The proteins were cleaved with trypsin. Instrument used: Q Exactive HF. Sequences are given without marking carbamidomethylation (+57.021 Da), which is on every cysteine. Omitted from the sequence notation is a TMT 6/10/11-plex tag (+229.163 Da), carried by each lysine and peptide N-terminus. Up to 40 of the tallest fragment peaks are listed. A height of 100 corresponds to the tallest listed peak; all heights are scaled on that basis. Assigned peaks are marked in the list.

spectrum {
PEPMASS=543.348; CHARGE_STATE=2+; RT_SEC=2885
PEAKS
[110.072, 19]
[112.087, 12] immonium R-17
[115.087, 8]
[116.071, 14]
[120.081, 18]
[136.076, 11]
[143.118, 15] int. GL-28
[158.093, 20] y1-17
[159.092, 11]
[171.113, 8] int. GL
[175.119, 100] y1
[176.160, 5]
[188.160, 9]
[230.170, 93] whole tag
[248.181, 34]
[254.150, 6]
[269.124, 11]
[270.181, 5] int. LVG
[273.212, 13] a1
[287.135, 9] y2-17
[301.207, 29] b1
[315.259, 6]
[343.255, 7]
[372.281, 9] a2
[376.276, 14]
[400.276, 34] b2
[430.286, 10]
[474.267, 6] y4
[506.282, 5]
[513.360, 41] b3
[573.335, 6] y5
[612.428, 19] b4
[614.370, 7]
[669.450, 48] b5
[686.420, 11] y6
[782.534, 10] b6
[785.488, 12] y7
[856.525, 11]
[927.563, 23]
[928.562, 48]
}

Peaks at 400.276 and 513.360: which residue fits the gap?
Observed 113.084, residue mass 113.084, matched to leucine or isoleucine (L/I).

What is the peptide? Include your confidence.
  AVLVGLER [99%]

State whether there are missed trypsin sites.
None.

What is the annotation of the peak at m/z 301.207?
The peak at m/z 301.207 is b1: the first residue (A), charge 1+.